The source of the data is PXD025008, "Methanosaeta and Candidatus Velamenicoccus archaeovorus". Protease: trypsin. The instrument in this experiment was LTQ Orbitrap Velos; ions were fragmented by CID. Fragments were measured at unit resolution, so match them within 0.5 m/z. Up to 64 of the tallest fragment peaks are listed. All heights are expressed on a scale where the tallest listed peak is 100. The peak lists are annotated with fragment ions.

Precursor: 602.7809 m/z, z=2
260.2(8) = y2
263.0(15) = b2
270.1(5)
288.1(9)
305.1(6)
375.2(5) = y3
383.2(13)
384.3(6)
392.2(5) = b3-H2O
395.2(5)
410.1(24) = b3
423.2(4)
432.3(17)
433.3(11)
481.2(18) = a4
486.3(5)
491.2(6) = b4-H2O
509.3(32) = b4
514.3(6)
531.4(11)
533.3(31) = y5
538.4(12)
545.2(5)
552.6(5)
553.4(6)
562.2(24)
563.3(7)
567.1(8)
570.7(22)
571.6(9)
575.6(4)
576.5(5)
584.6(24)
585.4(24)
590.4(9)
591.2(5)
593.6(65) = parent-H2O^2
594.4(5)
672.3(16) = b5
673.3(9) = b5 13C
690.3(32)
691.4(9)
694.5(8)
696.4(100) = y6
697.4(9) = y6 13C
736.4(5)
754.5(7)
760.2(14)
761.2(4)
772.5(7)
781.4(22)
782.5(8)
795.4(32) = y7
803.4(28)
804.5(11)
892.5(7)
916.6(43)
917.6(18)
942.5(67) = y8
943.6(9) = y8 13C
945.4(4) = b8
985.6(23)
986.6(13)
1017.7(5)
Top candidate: DM[+15.9949]FVYGTDLK, probability 99%
Mods: oxidation on M2
Chemical formula: C54H81N11O18S
Monoisotopic mass: 1203.5482 Da
Bonds covered: 6 of 9
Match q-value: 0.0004
Precursor neutral mass: 1203.547 Da
Stretches of unproven order: D1-M2, G6-T7, L9-K10